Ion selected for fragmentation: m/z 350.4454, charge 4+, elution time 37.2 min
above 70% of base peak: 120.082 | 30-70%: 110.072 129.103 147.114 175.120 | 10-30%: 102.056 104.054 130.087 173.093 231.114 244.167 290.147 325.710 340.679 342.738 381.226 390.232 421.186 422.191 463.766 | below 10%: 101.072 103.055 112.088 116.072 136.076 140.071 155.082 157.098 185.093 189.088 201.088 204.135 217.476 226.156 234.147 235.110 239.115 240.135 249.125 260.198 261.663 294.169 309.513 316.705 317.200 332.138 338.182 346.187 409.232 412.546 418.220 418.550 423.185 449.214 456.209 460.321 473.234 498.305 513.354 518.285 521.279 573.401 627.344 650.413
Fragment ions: 147.114 = y1 | 244.167 = y2 | 513.354 = y4 | 650.413 = y5 | 325.710 = y5++ | 217.476 = y5+++ | 390.232 = y6++ | 463.766 = y7++ | 309.513 = y7+++ | 521.279 = y8++ | 473.234 = b4 | 418.220 = b10+++ | 129.103 = y1-H2O | 130.087 = y1-NH3 | 226.156 = y2-H2O | 317.200 = y5-NH3++ | 381.226 = y6-H2O++ | 240.135 = b2-NH3 | 456.209 = b4-NH3 | 346.187 = precursor-NH3++++ | 294.169 = HR internal | 101.072 = Imm-Q | 102.056 = Imm-E | 110.072 = Imm-H | 112.088 = Imm-R-NH3 | 120.082 = Imm-F
Potential peptides:
1. KQTDFEHRIPK, probability 99%
Error: +7.8 ppm
Intensity explained: 57%
Protein match: ATP-dependent 6-phosphofructokinase, platelet type (PFKP, Q01813)
Residues: 737-747
Protein's organism: Homo sapiens
Observed mass: 1397.752 Da
Residues the ladder does not order: K1-T3, R8-I9

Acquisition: Organism: Homo sapiens. The sample: material: cell line; clinical group: cervical cancer; strain: ME180C13. Digestion enzyme: trypsin. Peptide fragmentation: HCD.